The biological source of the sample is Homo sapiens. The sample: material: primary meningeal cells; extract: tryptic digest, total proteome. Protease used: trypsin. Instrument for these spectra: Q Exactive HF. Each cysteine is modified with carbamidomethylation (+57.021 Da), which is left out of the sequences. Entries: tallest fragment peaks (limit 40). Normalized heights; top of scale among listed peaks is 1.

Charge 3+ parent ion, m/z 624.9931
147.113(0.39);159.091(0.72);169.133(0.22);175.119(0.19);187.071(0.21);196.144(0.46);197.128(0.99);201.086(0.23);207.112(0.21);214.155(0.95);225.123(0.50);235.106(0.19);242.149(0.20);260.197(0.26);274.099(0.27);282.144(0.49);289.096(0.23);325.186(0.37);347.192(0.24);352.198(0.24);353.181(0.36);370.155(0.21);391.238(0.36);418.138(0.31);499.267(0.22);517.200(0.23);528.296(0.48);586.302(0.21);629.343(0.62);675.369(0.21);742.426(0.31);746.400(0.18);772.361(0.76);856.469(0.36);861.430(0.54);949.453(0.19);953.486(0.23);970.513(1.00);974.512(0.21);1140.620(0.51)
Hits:
#1 QIGAFSEGINNLTHMLK (99%)
Formula: C82H133N23O25S
Monoisotopic mass: 1871.9564 Da
Share of listed intensity explained: 62%
Bonds covered: 10 of 16
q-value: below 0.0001
Source protein: Liprin-beta-1 (PPFIBP1, Q86W92)
Measured neutral mass: 1871.957 Da
Fragment assignments: 147.113: y1+ | 187.071: EG internal | 207.112: FS-CO internal | 214.155: a2+ | 225.123: b2-NH3+ | 235.106: FS internal | 242.149: b2+ | 260.197: y2+ | 282.144: b3-NH3+ | 352.198: b4-H2O+ | 353.181: b4-NH3+ | 370.155: THM internal | 391.238: y3+ | 499.267: b5-H2O+ | 528.296: y4+ | 586.302: b6-H2O+ | 629.343: y5+ | 742.426: y6+ | 772.361: b8-H2O+ | 856.469: y7+ | 953.486: y8-NH3+ | 970.513: y8+ | 1140.620: y10+